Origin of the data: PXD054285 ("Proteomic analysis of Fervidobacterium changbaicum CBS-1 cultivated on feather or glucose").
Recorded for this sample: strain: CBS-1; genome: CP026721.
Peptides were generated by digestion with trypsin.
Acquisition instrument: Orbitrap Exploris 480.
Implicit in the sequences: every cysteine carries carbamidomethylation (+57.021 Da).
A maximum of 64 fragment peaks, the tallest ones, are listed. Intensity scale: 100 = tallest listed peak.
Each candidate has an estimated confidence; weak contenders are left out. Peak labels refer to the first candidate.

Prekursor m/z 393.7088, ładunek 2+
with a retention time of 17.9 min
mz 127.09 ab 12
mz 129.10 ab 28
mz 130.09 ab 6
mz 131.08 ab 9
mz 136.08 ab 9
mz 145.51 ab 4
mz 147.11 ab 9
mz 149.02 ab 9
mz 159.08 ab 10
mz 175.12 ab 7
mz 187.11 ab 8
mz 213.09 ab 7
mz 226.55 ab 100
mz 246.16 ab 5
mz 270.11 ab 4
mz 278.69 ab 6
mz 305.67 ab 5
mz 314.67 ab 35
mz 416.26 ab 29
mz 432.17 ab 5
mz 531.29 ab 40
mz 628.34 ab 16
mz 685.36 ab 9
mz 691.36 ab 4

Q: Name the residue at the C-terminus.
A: Arginine, R.

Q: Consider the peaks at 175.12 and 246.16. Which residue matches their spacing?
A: The gap is 71.04, which matches alanine (A), residue mass 71.04.

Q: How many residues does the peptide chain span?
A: 8 residues.

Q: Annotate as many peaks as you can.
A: 175.12 = y1+, 246.16 = y2+, 416.26 = y4+, 531.29 = y5+, 628.34 = y6+, 314.67 = y6++, 685.36 = y7+, 159.08 = b2+, 305.67 = y6-H2O++, 131.08 = a2+, 213.09 = int. PD, 270.11 = int. GPD

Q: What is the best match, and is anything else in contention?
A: TGPDGIAR (high)

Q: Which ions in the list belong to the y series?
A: y1, y2, y4, y5, y6 and y7.

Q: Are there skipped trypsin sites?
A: No, none.

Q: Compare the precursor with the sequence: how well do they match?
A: From the calculated m/z, 393.7089, an error of -0.2 ppm follows.

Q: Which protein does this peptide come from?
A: Peptidase S8 (CBS1_04230, A0ABX5QSD6), residues 512 to 519.